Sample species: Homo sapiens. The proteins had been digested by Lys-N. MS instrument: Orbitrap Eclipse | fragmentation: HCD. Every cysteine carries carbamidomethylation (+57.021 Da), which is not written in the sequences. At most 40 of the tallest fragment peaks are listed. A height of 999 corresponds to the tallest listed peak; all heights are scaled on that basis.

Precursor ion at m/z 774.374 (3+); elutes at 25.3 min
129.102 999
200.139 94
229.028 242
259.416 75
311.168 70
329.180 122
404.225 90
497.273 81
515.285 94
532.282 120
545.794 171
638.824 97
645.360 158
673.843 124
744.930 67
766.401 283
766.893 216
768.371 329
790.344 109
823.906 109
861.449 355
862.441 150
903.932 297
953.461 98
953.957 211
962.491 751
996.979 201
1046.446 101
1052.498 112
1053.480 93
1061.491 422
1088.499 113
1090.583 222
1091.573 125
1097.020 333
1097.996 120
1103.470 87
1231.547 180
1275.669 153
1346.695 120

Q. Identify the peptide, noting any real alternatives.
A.
- KAESVCDGQAGQKTSEIQARGT (0.99)

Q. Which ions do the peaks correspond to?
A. {"200.14": "b2+", "311.17": "b3-H2O+", "329.18": "b3+", "404.23": "y4+", "497.27": "b5-H2O+", "515.29": "b5+", "532.28": "y5+", "545.79": "y10++", "645.36": "y6+", "673.84": "y13++", "766.40": "y15++", "768.37": "p-H2O+++", "790.34": "b7+", "823.91": "y16++", "861.45": "y8+", "903.93": "y17++", "953.46": "y18++", "953.96": "y18++ iso1", "962.49": "y9+", "996.98": "y19++", "1046.45": "b10+", "1052.50": "y20-H2O++", "1061.49": "y20++", "1088.50": "y21-NH3++", "1090.58": "y10+", "1097.02": "y21++", "1103.47": "b11+", "1231.55": "b12+", "1275.67": "y12+", "1346.70": "y13+"}

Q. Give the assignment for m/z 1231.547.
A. m/z 1231.547: b12+, the first 12 residues (KAESVCDGQAGQ), charge 1+.